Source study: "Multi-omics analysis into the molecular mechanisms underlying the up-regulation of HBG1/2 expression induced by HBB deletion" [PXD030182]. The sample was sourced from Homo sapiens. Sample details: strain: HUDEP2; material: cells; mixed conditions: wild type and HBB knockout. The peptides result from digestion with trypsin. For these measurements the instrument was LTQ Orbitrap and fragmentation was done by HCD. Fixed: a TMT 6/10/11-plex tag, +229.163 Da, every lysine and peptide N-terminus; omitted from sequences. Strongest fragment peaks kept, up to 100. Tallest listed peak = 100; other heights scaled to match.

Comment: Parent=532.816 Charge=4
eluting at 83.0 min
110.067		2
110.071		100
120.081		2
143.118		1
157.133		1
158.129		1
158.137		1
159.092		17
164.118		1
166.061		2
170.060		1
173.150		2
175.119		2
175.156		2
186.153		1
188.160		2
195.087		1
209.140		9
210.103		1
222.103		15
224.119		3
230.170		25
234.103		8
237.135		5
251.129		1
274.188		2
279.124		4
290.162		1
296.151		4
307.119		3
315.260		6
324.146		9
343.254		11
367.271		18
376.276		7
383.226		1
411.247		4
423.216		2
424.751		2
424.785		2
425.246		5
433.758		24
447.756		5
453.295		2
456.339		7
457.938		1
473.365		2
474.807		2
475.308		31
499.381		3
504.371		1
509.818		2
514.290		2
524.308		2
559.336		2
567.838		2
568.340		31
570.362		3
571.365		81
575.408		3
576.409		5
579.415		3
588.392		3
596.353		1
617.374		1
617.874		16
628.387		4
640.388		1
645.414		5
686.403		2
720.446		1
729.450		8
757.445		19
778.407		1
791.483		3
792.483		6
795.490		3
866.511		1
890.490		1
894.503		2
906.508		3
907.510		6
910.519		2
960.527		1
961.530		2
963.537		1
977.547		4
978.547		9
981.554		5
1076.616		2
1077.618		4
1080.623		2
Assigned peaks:
376.28: y1 +K
367.27: y2^2 +K
424.79: y3^2 +D
475.31: y4^2 +T
568.34: y6^2 +AN(+0.98)
617.87: y7^2 +V
686.40: y8^2 +H
457.94: y8^3
343.25: b1 +I
456.34: b2 +L
571.37: b3 +D
757.45: b4 +W
894.50: b5 +H
447.76: b5^2
524.31: y5-NH3^2
559.34: y6-H2O^2
315.26: a1
729.45: a4
866.51: a5
209.14: internal HV-CO
237.14: internal HV
296.15: internal WH-CO
324.15: internal WH
423.22: internal WHV
110.07: Imm-H
159.09: Imm-W
230.17: intact tag
Candidate sequences:
1. ILDWHVAN(+0.98)TDKK (confidence 0.98)
Mods: deamidation on N8 | Monoisotopic mass: 2127.2297 Da | Share of listed intensity explained: 68% | Protein's organism: Homo sapiens | Stretches of unproven order: A7-N8